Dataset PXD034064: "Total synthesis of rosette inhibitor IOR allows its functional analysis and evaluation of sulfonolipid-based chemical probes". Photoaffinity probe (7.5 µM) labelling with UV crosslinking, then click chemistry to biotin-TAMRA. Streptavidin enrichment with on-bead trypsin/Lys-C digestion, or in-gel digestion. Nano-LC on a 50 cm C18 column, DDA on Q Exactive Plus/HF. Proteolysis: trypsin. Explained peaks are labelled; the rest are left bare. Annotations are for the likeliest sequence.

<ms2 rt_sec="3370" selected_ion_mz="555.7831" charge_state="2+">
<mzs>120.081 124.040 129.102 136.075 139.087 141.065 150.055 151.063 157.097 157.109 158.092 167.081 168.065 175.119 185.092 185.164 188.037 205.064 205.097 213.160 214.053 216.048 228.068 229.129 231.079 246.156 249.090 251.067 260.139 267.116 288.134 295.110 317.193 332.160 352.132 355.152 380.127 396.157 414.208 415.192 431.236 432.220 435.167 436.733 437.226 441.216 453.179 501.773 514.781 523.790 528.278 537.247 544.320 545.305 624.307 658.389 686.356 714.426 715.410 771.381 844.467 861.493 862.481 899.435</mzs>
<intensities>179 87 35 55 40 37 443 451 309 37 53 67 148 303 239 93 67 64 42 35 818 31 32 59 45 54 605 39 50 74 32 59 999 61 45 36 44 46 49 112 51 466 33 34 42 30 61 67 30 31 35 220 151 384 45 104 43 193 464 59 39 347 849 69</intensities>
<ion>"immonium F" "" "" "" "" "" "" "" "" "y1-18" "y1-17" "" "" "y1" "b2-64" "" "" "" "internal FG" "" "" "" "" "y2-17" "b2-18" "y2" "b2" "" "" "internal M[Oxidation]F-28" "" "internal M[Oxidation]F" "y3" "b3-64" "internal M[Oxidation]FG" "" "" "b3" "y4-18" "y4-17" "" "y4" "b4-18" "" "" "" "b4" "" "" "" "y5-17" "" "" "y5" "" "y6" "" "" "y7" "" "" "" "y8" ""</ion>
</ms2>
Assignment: TM[Oxidation]FGIIN[Deamidated]AAR
ID confidence: confident
Chemical formula: C48H79N13O15S
Theoretical neutral mass: 1109.5539 Da
Bonds covered: 8 of 9
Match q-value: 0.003